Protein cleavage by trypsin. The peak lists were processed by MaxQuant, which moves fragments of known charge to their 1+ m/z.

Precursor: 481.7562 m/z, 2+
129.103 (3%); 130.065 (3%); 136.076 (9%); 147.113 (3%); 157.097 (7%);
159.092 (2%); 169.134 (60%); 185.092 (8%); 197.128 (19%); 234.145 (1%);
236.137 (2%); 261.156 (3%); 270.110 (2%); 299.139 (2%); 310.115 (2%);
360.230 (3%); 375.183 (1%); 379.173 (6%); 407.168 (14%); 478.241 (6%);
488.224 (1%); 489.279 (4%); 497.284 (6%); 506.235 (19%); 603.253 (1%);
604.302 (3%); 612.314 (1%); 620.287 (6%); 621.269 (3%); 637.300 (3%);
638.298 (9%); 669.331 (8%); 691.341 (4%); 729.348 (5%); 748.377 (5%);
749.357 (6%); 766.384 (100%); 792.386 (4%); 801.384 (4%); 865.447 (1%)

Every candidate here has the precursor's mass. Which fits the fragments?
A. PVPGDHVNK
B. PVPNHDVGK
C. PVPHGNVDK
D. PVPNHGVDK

Select A (PVPGDHVNK).

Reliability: confident, 99%
Fragment annotation:
y1-H2O: 129.103
y1: 147.113
a2: 169.134
b2: 197.128
y2: 261.156
internal PGD: 270.110
internal GDH: 310.115
y7-NH3++: 375.183
internal PGDH: 407.168
y4: 497.284
internal PGDHV: 506.235
y5: 612.314
y6: 669.331
y7-H2O: 748.377
y7-NH3: 749.357
y7: 766.384
y8: 865.447